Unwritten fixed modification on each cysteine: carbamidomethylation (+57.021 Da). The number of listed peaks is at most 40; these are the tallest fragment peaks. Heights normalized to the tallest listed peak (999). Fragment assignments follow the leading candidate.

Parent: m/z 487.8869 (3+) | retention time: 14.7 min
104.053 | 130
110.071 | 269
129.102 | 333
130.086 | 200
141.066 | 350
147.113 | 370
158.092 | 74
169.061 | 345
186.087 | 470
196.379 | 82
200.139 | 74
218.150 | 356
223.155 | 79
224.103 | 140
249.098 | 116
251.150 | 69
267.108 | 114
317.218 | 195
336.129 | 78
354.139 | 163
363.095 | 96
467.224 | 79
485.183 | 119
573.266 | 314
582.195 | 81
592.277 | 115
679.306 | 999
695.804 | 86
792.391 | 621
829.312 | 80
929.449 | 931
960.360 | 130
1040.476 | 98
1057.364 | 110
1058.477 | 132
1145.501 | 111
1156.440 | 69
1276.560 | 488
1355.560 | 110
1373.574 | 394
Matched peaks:
147.113	y1
218.150	y2
317.218	y3
592.277	y5
679.306	y6
792.391	y7
929.449	y8
573.266	y10^2+
1276.560	y11
695.804	y12^2+
186.087	b2
129.102	y1-H2O
130.086	y1-NH3
200.139	y2-H2O
1040.476	y9-H2O
1373.574	y12-NH3
169.061	b2-NH3
158.092	a2
223.155	internal-HI-CO
249.098	internal-EH-H2O
251.150	internal-HI
267.108	internal-EH
336.129	internal-SEH-H2O
354.139	internal-SEH
363.095	internal-SCD
467.224	internal-SEHI
485.183	internal-MSEH
104.053	Imm-M
110.071	Imm-H
Assignment: ANMSEHISCDVAK (0.99)
Calculated mass: 1460.6388 Da
Matched intensity: 85%
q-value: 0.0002
Protein: Pyruvate decarboxylase (SMACR_03488, A0A8S8ZJ11)
Measured neutral mass: 1460.639 Da

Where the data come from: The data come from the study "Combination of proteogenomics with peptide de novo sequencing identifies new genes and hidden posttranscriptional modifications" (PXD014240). Sample: Sordaria macrospora. Sample conditions: strain: R19027 (wild type); genotype: wild type; genome: PRJNA391581; material: mycelium; time: 7 days; medium: BMM liquid medium; method: trypsin digestion, pH 8. Digest: trypsin.